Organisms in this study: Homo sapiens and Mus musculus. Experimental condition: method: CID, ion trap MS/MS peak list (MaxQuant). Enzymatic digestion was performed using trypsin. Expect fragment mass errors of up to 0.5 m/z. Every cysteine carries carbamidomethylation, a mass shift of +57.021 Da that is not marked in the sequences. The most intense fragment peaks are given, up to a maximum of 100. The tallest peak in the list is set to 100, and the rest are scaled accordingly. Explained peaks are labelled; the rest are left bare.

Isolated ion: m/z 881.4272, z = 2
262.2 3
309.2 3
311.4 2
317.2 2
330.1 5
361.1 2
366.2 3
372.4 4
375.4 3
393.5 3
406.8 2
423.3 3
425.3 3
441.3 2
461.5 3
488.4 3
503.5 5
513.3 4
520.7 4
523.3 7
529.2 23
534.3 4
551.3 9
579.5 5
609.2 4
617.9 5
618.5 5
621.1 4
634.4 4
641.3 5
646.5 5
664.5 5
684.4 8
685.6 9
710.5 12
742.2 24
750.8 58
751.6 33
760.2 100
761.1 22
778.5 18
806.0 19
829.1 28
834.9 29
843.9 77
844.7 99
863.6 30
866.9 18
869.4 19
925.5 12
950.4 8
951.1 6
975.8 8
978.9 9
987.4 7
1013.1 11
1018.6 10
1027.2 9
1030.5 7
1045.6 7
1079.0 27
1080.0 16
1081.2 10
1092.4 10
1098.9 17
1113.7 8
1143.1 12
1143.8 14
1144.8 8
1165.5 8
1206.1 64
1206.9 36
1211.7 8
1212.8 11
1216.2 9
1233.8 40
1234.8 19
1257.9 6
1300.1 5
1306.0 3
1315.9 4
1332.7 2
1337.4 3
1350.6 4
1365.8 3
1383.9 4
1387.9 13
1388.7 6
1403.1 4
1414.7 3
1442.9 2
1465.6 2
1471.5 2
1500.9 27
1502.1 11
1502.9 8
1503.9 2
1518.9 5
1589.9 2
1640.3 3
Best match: not identified